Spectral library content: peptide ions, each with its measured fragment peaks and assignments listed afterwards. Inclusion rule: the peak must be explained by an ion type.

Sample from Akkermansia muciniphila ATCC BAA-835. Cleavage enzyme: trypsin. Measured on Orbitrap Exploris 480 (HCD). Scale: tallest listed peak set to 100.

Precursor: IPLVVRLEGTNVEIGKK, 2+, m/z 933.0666
<peaks>
129.102;78% [y1-H2O]
147.113;23% [y1]
186.124;59% [internal GK]
211.144;14% [b2]
275.208;26% [y2]
299.208;16% [internal IGK]
332.229;77% [y3]
445.313;68% [y4]
574.355;22% [y5]
596.856;17% [b11(2+)]
646.390;18% [b12(2+)]
678.469;12% [b6]
710.910;48% [b13(2+)]
860.018;14% [b16(2+)]
860.516;20% [b16(2+) isotope]
876.526;27% [y16(2+)]
877.022;32% [y16(2+) isotope]
920.594;31% [b8]
924.061;56% [precursor-H2O(2+)]
924.562;100% [precursor-H2O(2+) isotope]
945.537;19% [y9]
1192.710;17% [b11]
1263.775;13% [a12]
1291.773;24% [b12]
1420.818;96% [b13]
1533.898;43% [b14]
1534.903;45% [b14 isotope]
1590.927;24% [b15]
</peaks>
Probability: 0.99

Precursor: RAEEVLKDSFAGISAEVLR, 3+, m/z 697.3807
<peaks>
120.081;29% [imm F]
175.119;30% [y1]
471.258;32% [b8(2+)]
486.229;17% [b4]
514.773;18% [b9(2+)]
585.299;38% [b5]
587.354;15% [y5]
674.385;72% [y6]
691.377;21% [precursor-H2O(3+)]
787.470;19% [y7]
826.474;21% [b7]
844.490;100% [y8]
915.527;77% [y9]
941.501;15% [b8]
1062.592;22% [y10]
1149.621;21% [y11]
1264.664;19% [y12]
</peaks>
Probability: 0.99